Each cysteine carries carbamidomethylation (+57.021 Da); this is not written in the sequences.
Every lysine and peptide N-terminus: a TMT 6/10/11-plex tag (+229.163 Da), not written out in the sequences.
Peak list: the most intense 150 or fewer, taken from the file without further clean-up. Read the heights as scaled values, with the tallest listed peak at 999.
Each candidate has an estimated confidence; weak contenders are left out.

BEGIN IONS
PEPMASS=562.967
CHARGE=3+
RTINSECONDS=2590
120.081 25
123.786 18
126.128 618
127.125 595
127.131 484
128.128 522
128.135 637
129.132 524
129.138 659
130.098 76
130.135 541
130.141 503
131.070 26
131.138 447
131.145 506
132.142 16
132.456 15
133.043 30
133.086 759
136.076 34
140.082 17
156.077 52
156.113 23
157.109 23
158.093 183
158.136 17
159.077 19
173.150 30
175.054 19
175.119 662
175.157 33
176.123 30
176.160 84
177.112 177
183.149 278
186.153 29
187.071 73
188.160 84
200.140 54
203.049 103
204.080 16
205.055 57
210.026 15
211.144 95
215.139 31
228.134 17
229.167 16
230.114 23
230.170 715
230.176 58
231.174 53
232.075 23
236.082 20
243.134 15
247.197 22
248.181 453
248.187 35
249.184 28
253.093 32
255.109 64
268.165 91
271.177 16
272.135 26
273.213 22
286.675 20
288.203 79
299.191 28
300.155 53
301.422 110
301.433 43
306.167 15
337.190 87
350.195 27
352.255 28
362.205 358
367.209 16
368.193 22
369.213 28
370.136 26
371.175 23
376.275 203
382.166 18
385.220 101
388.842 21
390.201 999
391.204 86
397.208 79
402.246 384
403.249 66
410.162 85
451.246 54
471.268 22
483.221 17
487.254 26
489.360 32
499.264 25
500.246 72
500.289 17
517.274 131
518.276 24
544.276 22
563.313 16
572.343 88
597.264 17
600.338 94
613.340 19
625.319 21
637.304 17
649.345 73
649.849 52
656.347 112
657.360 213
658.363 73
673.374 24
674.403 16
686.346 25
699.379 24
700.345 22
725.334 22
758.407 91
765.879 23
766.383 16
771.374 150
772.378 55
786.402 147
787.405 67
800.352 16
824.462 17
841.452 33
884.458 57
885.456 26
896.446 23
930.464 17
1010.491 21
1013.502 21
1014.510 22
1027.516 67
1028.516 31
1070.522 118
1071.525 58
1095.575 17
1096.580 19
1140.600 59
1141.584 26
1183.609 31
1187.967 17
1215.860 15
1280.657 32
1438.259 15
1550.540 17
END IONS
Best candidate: CPLGELDRDNLR 0.99
Mods: only the fixed ones | Calculated mass: 1685.8722 Da | Backbone bonds with an ion: 10 of 11 | From protein: Kinase non-catalytic C-lobe domain-containing protein 1 (Kndc1, Q0KK55) | Location: 296-307 | Measured neutral mass: 1685.879 Da | Order not shown by the fragments: L6-D7
Ion assignments: 175.12 y1 | 288.20 y2 | 402.25 y3 | 517.27 y4 | 673.37 y5 | 337.19 y5^2+ | 451.25 y7^2+ | 544.28 y9^2+ | 649.35 y11^2+ | 390.20 b1 | 487.25 b2 | 600.34 b3 | 657.36 b4 | 786.40 b5 | 1014.51 b7 | 700.35 b10^2+ | 157.11 y1-18 | 158.09 y1-17 | 271.18 y2-17 | 385.22 y3-17 | 499.26 y4-18 | 500.25 y4-17 | 656.35 y5-17 | 771.37 y6-17 | 884.46 y7-17 | 1013.50 y8-17 | 1070.52 y9-17 | 1183.61 y10-17 | 1280.66 y11-17 | 362.21 a1 | 572.34 a3 | 758.41 a5 | 159.08 GE-28 internal | 183.15 PL-28 internal | 187.07 GE internal | 200.14 NL-28 internal | 211.14 PL internal | 215.14 EL-28 internal | 228.13 NL internal | 243.13 EL internal | 268.17 PLG internal | 272.14 DR internal | 300.16 LGE internal | 397.21 PLGE internal | 625.32 PLGELD internal | 133.04 imm C(cam) | 230.17 tag ion | 126.13 reporter | 127.13 reporter | 127.13 reporter | 128.13 reporter | 128.14 reporter | 129.13 reporter | 129.14 reporter | 130.14 reporter | 130.14 reporter | 131.14 reporter | 131.15 reporter | 132.14 reporter iso1 | 176.12 y1 iso1 | 231.17 tag ion iso1 | 391.20 b1 iso1 | 403.25 y3 iso1 | 518.28 y4 iso1 | 649.85 y11^2+ iso1 | 658.36 b4 iso1 | 772.38 y6-17 iso1 | 787.41 b5 iso1 | 885.46 y7-17 iso1 | 1071.53 y9-17 iso1

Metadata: The sample is from Mus musculus. Experimental condition: run type: fraction series; material: hippocampus; time: 12 months of age; extract: RIPA-insoluble fraction (8 M urea, 2% SDS); tmt mix: wild type and N40K transgenic; fraction: 35. Protease used: trypsin. Setup: Q Exactive HF, HCD.